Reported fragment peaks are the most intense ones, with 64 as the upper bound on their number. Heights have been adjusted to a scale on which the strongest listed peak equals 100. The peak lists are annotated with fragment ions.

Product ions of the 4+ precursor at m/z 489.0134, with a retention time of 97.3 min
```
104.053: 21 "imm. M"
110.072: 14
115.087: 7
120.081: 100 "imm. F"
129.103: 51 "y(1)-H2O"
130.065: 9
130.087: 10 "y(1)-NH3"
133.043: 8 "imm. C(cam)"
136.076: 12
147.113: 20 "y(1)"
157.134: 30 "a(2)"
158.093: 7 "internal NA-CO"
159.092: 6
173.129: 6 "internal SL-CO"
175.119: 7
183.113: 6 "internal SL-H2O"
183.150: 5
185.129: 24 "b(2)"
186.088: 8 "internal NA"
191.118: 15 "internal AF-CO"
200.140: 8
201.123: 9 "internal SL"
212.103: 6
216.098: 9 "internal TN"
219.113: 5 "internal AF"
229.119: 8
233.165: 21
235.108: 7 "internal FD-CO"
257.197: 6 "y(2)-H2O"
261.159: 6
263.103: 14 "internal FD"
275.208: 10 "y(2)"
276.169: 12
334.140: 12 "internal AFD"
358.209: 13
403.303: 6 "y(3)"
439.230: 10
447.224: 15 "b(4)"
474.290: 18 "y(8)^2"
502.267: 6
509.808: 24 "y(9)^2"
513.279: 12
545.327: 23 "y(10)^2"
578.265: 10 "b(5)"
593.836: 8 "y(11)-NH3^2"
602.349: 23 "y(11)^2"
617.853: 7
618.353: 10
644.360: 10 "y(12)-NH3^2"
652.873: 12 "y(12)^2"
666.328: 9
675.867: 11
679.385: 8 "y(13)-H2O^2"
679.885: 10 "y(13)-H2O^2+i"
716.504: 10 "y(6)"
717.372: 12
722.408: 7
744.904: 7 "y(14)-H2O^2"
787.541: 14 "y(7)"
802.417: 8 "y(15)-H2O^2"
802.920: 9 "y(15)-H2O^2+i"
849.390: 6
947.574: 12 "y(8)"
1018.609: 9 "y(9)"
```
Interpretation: LAFDMATNAAC[Carbamidomethyl]ASLLKKK [confident]
Chemical formula: C85H145N23O25S2
Error: +1.1 ppm
Backbone bonds with an ion: 13 of 17
Measured neutral mass: 1952.024 Da

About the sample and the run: Species of origin: Homo sapiens. Experimental condition: strain: K562; material: cytoplasmic fraction; extract: total protein; method: nanoLC-MS/MS Q Exactive Plus, data-dependent. Proteins were digested with trypsin. For these spectra the fragmentation method was HCD.